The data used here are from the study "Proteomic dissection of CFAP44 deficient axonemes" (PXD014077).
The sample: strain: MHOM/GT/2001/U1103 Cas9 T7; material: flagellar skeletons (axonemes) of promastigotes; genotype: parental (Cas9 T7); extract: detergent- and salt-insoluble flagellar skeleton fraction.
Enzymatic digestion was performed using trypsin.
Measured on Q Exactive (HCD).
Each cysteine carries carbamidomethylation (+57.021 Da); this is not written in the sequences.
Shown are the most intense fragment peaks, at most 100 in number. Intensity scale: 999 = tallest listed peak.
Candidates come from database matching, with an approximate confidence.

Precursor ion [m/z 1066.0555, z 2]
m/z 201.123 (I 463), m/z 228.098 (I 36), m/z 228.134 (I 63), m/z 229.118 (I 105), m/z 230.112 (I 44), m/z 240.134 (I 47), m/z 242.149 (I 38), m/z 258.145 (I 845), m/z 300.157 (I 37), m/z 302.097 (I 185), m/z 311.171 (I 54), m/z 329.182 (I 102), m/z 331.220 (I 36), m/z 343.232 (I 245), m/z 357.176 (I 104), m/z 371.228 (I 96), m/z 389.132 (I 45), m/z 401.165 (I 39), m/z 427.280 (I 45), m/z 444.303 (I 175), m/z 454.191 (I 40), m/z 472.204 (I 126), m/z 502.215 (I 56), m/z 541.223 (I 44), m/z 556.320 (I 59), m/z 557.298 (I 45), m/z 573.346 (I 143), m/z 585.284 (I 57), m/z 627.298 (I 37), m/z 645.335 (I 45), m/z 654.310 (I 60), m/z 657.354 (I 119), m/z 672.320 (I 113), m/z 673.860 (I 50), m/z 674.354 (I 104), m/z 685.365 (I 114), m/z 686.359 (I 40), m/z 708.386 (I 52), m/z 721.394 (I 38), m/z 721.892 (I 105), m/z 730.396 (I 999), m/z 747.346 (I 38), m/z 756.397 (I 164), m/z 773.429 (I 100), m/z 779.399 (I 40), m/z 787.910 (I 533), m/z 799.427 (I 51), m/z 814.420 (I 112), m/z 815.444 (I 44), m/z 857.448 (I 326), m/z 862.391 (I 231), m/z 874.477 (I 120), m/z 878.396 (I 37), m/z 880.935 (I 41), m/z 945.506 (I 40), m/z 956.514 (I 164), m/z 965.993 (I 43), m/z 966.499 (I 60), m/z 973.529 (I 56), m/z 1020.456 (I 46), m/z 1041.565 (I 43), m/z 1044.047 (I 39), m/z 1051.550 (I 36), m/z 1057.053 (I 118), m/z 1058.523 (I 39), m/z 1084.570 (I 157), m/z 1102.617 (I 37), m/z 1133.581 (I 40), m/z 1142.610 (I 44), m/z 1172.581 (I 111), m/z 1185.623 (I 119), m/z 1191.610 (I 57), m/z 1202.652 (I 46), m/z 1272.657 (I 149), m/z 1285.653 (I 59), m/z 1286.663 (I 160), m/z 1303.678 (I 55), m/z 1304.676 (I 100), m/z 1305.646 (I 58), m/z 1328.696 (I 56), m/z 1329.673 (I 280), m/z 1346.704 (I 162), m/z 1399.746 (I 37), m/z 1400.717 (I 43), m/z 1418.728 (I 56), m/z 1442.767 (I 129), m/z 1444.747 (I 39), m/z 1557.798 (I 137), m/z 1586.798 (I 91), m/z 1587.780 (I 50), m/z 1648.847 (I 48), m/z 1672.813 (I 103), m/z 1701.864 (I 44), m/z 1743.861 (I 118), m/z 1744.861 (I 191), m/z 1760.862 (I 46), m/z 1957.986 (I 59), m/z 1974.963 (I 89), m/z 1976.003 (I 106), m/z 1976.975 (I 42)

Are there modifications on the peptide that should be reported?
No modifications to list.

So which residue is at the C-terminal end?
Arginine (R).

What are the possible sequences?
SLGIADDLGSTQVTAEELRR (0.99)

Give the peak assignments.
201.123 (b2) | 228.134 (int QV) | 229.118 (int DL) | 230.112 (int TQ) | 240.134 (b3-18) | 242.149 (int GIA) | 258.145 (b3) | 300.157 (int IAD) | 302.097 (int ADD) | 311.171 (int TQV-18) | 329.182 (int TQV) | 331.220 (y2) | 343.232 (a4) | 357.176 (int GIAD) | 371.228 (b4) | 401.165 (int DDLG) | 427.280 (y3-17) | 444.303 (y3) | 556.320 (y4-17) | 557.298 (b6) | 573.346 (y4) | 645.335 (y11^2) | 654.310 (b7-18) | 672.320 (b7) | 673.860 (y12^2) | 685.365 (y5-17) | 721.394 (y13-18^2) | 721.892 (y13-17^2) | 730.396 (y13^2) | 756.397 (y6-17) | 773.429 (y6) | 779.399 (y14-17^2) | 787.910 (y14^2) | 857.448 (y7-17) | 874.477 (y7) | 880.935 (y16^2) | 956.514 (y8-17) | 965.993 (y18^2) | 966.499 (y18^2 isotope) | 973.529 (y8) | 1057.053 (prec-18^2) | 1084.570 (y9-17) | 1185.623 (y10-17) | 1202.652 (y10) | 1272.657 (y11-17) | 1328.696 (y12-18) | 1329.673 (y12-17) | 1346.704 (y12) | 1442.767 (y13-17) | 1557.798 (y14-17) | 1672.813 (y15-17) | 1743.861 (y16-17) | 1744.861 (y16-17 isotope) | 1760.862 (y16)